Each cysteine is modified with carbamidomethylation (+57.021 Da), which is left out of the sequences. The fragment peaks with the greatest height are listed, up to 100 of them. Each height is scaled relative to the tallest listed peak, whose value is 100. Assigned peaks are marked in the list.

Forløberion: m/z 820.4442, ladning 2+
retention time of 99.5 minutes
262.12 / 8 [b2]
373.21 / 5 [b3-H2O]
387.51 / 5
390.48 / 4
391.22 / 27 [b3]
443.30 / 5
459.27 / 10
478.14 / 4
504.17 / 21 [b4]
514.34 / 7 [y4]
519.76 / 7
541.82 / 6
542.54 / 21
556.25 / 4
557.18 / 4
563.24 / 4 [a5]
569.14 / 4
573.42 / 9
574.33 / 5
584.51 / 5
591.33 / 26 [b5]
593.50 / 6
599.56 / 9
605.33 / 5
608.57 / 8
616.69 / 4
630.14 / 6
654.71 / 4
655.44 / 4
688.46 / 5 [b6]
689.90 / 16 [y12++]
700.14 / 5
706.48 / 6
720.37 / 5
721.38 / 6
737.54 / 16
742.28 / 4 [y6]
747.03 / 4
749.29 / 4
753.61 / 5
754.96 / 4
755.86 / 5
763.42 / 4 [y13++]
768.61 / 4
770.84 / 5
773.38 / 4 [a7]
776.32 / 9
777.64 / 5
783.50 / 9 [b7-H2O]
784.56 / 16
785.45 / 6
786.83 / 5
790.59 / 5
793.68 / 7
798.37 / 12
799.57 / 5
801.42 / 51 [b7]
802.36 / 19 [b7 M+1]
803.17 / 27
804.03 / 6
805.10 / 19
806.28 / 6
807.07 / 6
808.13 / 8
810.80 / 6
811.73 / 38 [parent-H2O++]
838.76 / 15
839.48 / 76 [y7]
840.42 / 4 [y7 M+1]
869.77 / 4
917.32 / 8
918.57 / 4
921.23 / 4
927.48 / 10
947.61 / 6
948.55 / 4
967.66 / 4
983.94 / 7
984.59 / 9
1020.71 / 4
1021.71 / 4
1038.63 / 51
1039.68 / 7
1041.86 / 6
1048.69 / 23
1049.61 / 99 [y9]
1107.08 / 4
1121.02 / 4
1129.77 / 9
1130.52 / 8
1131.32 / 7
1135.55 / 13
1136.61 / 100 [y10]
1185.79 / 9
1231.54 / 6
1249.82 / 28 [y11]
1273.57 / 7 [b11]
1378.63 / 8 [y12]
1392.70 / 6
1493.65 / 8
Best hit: NFEISPIPNNFLTK(+6)
Estimated confidence: near certain
Runners-up: none in contention
PTMs: a heavy SILAC label on K14; Chemical formula: C70[13C]6H116N18O22; Calculated monoisotopic mass: 1638.8713 Da; Mass error: +1.6 ppm; Bond coverage: 10 of 13; Source protein: Membrane-anchored lipid-binding protein YSP2 (YSP2, Q06681); Residues: 888-901; Organism: Saccharomyces cerevisiae; Precursor neutral mass: 1638.874 Da

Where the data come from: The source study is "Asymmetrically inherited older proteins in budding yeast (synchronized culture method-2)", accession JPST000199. Sampled organism(s): Saccharomyces cerevisiae. Conditions of this sample: run type: fraction series; material: daughter cells; time: one synchronized cell cycle from virgin G1 cells; fraction: 9. Digestion was done with trypsin. Run on LTQ Orbitrap. MS2 resolution: low (0.5 m/z tolerance).